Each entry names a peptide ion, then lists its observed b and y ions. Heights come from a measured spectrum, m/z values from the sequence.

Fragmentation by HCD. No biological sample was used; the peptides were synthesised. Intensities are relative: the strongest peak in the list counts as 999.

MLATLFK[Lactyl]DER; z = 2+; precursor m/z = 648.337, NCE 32
mass=175.119, height=423 [y1];
mass=245.132, height=702 [b2];
mass=304.162, height=400 [y2];
mass=316.169, height=252 [b3];
mass=383.690, height=61 [y5²⁺];
mass=417.217, height=105 [b4];
mass=419.188, height=151 [y3];
mass=440.232, height=21 [y6²⁺];
mass=490.756, height=33 [y7²⁺];
mass=561.281, height=52 [b9²⁺];
mass=619.305, height=232 [y4];
mass=677.369, height=52 [b6];
mass=766.373, height=608 [y5];
mass=879.457, height=337 [y6];
mass=980.505, height=587 [y7];
mass=1051.542, height=999 [y8];
mass=1164.626, height=115 [y9]

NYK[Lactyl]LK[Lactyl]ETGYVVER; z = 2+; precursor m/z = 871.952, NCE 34
mass=175.119, height=508 [y1];
mass=278.114, height=83 [b2];
mass=304.162, height=163 [y2];
mass=403.230, height=118 [y3];
mass=478.230, height=889 [b3];
mass=502.298, height=119 [y4];
mass=591.314, height=60 [b4];
mass=722.383, height=336 [y6];
mass=823.431, height=442 [y7];
mass=952.473, height=548 [y8];
mass=1152.589, height=989 [y9];
mass=1265.674, height=999 [y10];
mass=1465.790, height=303 [y11]

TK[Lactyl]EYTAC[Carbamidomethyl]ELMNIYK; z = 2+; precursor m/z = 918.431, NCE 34
mass=147.113, height=244 [y1];
mass=302.171, height=999 [b2];
mass=310.176, height=327 [y2];
mass=423.260, height=122 [y3];
mass=431.214, height=818 [b3];
mass=537.303, height=283 [y4];
mass=594.277, height=67 [b4];
mass=668.344, height=225 [y5];
mass=781.428, height=159 [y6];
mass=910.470, height=135 [y7]

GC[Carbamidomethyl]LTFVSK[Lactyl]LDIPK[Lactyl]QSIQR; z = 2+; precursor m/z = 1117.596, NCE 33
mass=175.119, height=157 [y1];
mass=303.178, height=53 [y2];
mass=416.262, height=40 [y3];
mass=432.191, height=33 [b4];
mass=503.294, height=100 [y4];
mass=631.352, height=52 [y5];
mass=831.468, height=40 [y6];
mass=928.521, height=999 [y7];
mass=1041.605, height=437 [y8];
mass=1156.632, height=331 [y9];
mass=1269.716, height=357 [y10];
mass=1469.832, height=131 [y11];
mass=1556.864, height=494 [y12];
mass=1655.933, height=161 [y13];
mass=1803.001, height=56 [y14];
mass=1904.049, height=30 [y15]

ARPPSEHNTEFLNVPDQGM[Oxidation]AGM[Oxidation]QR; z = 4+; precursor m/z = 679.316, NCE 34
mass=175.119, height=140 [y1];
mass=228.146, height=134 [b2];
mass=303.178, height=52 [y2];
mass=388.196, height=34 [b7²⁺];
mass=445.217, height=100 [b8²⁺];
mass=450.213, height=20 [y3];
mass=495.741, height=181 [b9²⁺];
mass=507.234, height=200 [y4];
mass=509.283, height=20 [b5];
mass=560.263, height=872 [b10²⁺];
mass=561.737, height=361 [y10²⁺];
mass=578.271, height=258 [y5];
mass=633.797, height=999 [b11²⁺];
mass=638.326, height=91 [b6];
mass=690.339, height=420 [b12²⁺];
mass=724.835, height=83 [y13²⁺];
mass=725.307, height=50 [y6];
mass=747.360, height=699 [b13²⁺];
mass=775.385, height=130 [b7];
mass=782.328, height=178 [y7];
mass=796.894, height=230 [b14²⁺];
mass=847.381, height=30 [b23³⁺];
mass=889.427, height=118 [b8];
mass=910.387, height=58 [y8];
mass=995.474, height=92 [b18²⁺];
mass=1025.414, height=75 [y9];
mass=1119.518, height=129 [b10];
mass=1122.467, height=217 [y10];
mass=1266.586, height=135 [b11];
mass=1379.670, height=44 [b12];
mass=1493.713, height=22 [b13];
mass=1592.782, height=20 [b14]